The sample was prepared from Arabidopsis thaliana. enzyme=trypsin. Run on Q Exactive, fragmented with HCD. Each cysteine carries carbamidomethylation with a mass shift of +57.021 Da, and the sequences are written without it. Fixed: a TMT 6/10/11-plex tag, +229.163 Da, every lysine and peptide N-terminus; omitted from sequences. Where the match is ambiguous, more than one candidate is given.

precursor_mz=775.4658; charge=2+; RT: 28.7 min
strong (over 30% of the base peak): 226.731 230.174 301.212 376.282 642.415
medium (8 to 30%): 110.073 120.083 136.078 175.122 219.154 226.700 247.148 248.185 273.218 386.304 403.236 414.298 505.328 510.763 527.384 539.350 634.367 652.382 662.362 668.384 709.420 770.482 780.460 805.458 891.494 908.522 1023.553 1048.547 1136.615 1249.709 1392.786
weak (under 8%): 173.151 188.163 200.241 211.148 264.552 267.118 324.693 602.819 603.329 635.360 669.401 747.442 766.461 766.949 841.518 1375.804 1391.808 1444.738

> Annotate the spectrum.
376.28: y1 +K
505.33: y2 +E
709.42: y4 +GF
780.46: y5 +A
908.52: y6 +Q
1023.55: y7 +D
1249.71: y9 +IL
301.21: b1 +A
414.30: b2 +I
527.38: b3 +L
642.42: b4 +D
770.48: b5 +Q
841.52: b6 +A
635.36: y3-NH3
891.49: y6-NH3
273.22: a1
386.30: a2
766.46: prec-H2O++
766.95: prec-NH3++
120.08: imm(F)
230.17: whole tag

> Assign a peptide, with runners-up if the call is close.
AILDQAGFEK
Confidence: almost certain

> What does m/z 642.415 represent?
That's b4 at m/z 642.415, in other words the first 4 residues (AILD), charge 1+.

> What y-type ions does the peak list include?
y1, y2, y4, y5, y6, y7 and y9.